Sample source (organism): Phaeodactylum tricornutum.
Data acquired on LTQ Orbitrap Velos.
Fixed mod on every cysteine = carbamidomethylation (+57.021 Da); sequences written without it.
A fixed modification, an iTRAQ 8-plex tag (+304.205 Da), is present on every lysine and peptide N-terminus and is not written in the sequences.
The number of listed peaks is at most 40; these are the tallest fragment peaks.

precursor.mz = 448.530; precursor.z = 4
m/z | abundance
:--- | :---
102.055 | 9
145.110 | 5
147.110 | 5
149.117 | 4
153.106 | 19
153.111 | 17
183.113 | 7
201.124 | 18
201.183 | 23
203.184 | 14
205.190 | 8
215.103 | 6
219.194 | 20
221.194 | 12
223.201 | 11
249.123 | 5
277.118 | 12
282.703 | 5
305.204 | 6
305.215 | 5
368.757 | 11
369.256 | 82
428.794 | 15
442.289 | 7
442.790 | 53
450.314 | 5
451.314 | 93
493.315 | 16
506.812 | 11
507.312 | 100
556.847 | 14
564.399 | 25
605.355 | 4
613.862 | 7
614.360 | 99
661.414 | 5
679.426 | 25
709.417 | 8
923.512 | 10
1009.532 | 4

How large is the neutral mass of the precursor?
The m/z less the proton mass (1.00728), all multiplied by 4, is 1790.091 Da.

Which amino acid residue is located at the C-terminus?
That is lysine (K).

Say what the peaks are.
451.314	y1 +K
564.399	y2 +L
282.703	y2++
679.426	y3 +D
369.256	b1++ +K
442.790	b2++ +F
507.312	b3++ +E
556.847	b4++ +V
614.360	b5++ +D
661.414	y3-H2O
605.355	b5-H2O++
215.103	internal VD
249.123	internal FE-CO
277.118	internal FE
102.055	imm E
305.215	tag ion

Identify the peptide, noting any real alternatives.
1. KFEVDLK, almost certain, 99%

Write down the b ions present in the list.
b1, b2, b3, b4 and b5.

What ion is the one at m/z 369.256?
The identity of the m/z 369.256 peak is b1++: the first residue (K), charge 2+.

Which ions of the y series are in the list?
y1, y2 and y3.